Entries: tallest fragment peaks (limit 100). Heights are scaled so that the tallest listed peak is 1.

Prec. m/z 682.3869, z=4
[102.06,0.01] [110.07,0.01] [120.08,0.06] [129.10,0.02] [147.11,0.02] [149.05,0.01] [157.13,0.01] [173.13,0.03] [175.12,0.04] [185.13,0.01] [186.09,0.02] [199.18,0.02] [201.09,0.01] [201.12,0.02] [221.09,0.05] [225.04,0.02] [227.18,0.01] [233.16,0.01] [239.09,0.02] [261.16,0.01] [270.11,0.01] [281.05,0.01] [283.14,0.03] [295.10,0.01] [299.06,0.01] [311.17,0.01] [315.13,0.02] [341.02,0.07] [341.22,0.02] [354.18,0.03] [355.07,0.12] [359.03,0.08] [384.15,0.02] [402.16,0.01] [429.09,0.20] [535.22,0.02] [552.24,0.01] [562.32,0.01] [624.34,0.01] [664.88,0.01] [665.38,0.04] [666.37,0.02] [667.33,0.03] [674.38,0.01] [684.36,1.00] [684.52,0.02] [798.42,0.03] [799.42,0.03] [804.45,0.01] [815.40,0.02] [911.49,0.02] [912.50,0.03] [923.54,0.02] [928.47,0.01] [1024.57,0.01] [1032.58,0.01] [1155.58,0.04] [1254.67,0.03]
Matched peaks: imm. E at 102.06, imm. H at 110.07, imm. F at 120.08, a2 at 173.13, y1 at 175.12, int IL-CO at 199.18, b2 at 201.12, int IL at 227.18, int LF-CO at 233.16, int LF at 261.16, int NIL at 341.22, y4 at 562.32, y11 2+ at 664.88, b6-H2O at 666.37, b6-NH3 at 667.33, b6 at 684.36, b7 at 798.42, y6 at 804.45, b8 at 911.49, b9 at 1024.57, y21-H2O 2+ at 1254.67
Best match: SLRPETNILFLNPSLNLLEHLHR, probability 90%
Calculated monoisotopic mass: 2725.5028 Da
Error: +5.8 ppm
Explained intensity: 56%
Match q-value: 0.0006
Precursor neutral mass: 2725.518 Da

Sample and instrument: Sample origin: Saccharomyces cerevisiae. Sample details: material: mitochondria; genotype: wild type; method: Orbitrap Exploris 480, DDA positive mode. The digesting enzyme was trypsin. The peptide ions were fragmented by HCD.